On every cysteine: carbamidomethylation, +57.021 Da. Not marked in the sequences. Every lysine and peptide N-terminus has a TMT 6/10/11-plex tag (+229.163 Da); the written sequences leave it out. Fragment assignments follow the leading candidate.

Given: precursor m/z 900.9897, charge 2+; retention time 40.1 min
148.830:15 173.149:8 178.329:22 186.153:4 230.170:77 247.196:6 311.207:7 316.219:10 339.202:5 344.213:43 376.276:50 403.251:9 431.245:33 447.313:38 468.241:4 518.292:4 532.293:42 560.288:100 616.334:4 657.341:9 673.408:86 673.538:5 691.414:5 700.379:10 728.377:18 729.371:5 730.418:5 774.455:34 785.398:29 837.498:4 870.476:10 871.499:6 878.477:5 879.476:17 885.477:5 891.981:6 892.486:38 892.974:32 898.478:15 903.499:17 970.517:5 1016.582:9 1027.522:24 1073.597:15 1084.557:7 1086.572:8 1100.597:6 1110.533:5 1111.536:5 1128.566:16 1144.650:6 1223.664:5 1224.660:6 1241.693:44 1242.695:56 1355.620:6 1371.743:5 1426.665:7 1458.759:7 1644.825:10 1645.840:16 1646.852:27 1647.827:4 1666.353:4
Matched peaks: 230.170 [whole tag], 316.219 [a1], 339.202 [int PAGL], 344.213 [b1], 376.276 [y1], 403.251 [a2], 431.245 [b2], 447.313 [y2], 468.241 [int PAGLE], 532.293 [a3], 560.288 [b3], 657.341 [b4], 673.408 [y4], 700.379 [a5], 728.377 [b5], 774.455 [y5], 785.398 [b6], 891.981 [prec-H2O 2+], 898.478 [b7], 903.499 [y6], 1016.582 [y7], 1027.522 [b8], 1073.597 [y8], 1111.536 [b9-NH3], 1128.566 [b9], 1144.650 [y9], 1224.660 [y10-NH3], 1241.693 [y10], 1242.695 [y10 iso1]
Proposed sequence: NSEPAGLETPEAK [near certain, 99%]
PTMs: only the fixed ones; Molecular formula: C72[13C]8H131N17[15N]2O27; Precursor mass error: -1.2 ppm; Intensity explained: 71%; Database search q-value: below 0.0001; Source protein: Bifunctional glutamate/proline--tRNA ligase (EPRS1, P07814); Residues: 890-902; Organism: Homo sapiens

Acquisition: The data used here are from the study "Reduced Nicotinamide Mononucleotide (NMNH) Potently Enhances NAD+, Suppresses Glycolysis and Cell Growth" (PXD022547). Sample origin: Homo sapiens. Conditions of this sample: material: cultured cells. Enzyme used for proteolysis: trypsin. Instrument used: Orbitrap Fusion Lumos. Fragmentation used: HCD.